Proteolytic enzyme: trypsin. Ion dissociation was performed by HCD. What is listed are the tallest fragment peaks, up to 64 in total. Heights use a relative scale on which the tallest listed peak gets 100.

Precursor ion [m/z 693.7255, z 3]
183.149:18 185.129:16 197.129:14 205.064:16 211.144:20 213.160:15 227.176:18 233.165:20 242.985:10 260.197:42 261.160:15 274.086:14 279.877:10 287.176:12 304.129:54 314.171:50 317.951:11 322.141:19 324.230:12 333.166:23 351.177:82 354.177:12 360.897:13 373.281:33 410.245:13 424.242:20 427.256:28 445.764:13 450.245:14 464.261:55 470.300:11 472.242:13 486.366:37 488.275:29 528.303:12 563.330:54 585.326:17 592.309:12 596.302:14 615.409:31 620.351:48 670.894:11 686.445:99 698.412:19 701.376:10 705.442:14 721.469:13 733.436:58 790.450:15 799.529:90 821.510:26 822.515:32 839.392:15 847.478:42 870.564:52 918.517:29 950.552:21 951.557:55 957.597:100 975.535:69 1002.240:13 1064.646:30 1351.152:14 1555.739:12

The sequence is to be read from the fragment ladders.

Precursor neutral mass is 2078.155 Da (m/z 693.7255, charge state 3+).

From the C-terminus, the y series, with water plus one proton (19.018) as its origin:
y2 260.197: +241.179 = a gap, perhaps K + L/I
y3 373.281: +113.084 = L/I
y4 486.366: +113.085 = L/I
y5 615.409: +129.043 = E
y6 686.445: +71.036 = A
y7 799.529: +113.084 = L/I
y8 870.564: +71.035 = A
y9 957.597: +87.033 = S
From the last y ion to the intact peptide (MH+): 1121.56 = a gap that this step does not resolve

b series read N-terminus first; origin at a proton (1.007):
b(n) 351.177: +350.170 = a gap that this step does not resolve
b(n) 464.261: +113.084 = L/I
b(n) 563.330: +99.069 = V
b(n) 620.351: +57.021 = G
b(n) 733.436: +113.085 = L/I
b(n) 790.450: +57.014 = G
b(n) 847.478: +57.028 = G
b(n) 918.517: +71.039 = A
b(n) 975.535: +57.018 = G

Given the precursor mass, the b ion at 975.535 and the y ion at 957.597 break bonds that are 147.04 apart: M(+15.99)

Sequence with mass gaps: <gap 350.170>LVGLGGAGM[Oxidation]SALAELL<gap 241.179>. Leu and Ile weigh the same, so both are written L.

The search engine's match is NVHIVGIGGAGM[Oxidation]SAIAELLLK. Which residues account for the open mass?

350.170 Da is NVH, whose residues add up to 350.170.
241.179 Da is LK, whose residues add up to 241.179.
Calculated mass 2078.156 Da; observed 2078.155 Da.

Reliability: 0.99
Labelled peaks:
internal-AI 185.129
internal-GM[Oxidation] 205.064
internal-IV 213.160
internal-LL 227.176
y(2)+ 260.197
internal-IAE 314.171
b(3)-H2O+ 333.166
b(3)+ 351.177
y(3)+ 373.281
b(9)++ 424.242
internal-IAEL 427.256
b(4)+ 464.261
y(9)-H2O++ 470.300
y(4)+ 486.366
b(11)++ 488.275
b(5)+ 563.330
b(13)-H2O++ 596.302
y(5)+ 615.409
b(6)+ 620.351
y(6)+ 686.445
a(7)+ 705.442
b(7)+ 733.436
b(8)+ 790.450
y(7)+ 799.529
b(9)+ 847.478
y(8)+ 870.564
b(10)+ 918.517
y(9)+ 957.597
b(11)+ 975.535